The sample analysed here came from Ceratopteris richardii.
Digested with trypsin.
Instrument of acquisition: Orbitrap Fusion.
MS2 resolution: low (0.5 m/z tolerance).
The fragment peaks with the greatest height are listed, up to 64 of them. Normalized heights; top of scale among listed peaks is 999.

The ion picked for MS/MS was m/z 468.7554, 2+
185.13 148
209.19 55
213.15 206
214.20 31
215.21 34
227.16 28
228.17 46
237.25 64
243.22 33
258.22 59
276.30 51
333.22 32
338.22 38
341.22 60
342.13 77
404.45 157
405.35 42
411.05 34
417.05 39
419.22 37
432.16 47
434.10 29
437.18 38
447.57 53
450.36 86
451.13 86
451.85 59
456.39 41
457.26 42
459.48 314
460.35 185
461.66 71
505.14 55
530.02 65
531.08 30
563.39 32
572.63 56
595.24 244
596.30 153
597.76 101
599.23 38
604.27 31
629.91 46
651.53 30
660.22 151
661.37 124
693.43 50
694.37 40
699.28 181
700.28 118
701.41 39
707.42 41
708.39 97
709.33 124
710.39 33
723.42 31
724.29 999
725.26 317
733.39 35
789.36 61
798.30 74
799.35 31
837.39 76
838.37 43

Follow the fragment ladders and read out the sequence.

For the precursor at m/z 468.7554 in charge state 2+, the neutral mass is 935.496 Da.

y-ion series, C-terminus onward, starting at 19.018 (water plus a proton):
y? 333.22: +314.20 = a gap that could be K/Q + W
y? 432.16: +98.94 = V
y? 595.24: +163.08 = Y
y? 724.29: +129.05 = E
y? 837.39: +113.10 = L/I
Step from the last y ion to MH+: 99.11 = V

With a proton (1.007) as the starting point, the b ladder from the N-terminus reads:
b2 213.15: +212.14 = a gap that could be D + P, or L/I + V
b3 342.13: +128.98 = E
b4 505.14: +163.01 = Y
b5 604.27: +99.13 = V
b6 733.39: +129.12 = E
MH+ less water exceeds the last b ion by 185.10, corresponding to a gap that could be A + N, or G + K/Q

Reading, N- to C-terminus: VLEYVE(185.10 Da) (unresolved stretches are given as masses). L is written for L/I.

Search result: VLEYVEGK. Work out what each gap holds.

185.10 = GK (calculated 185.116)
The whole peptide comes to 935.496 Da, against 935.496 measured.

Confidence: 99%
Peaks accounted for:
- a2, 185.13
- b2, 213.15
- y3, 333.22
- b3, 342.13
- y4, 432.16
- precursor-H2O(2+), 459.48
- b4, 505.14
- y5, 595.24
- b5, 604.27
- y6, 724.29
- y6 iso1, 725.26
- b6, 733.39
- y7, 837.39
- y7 iso1, 838.37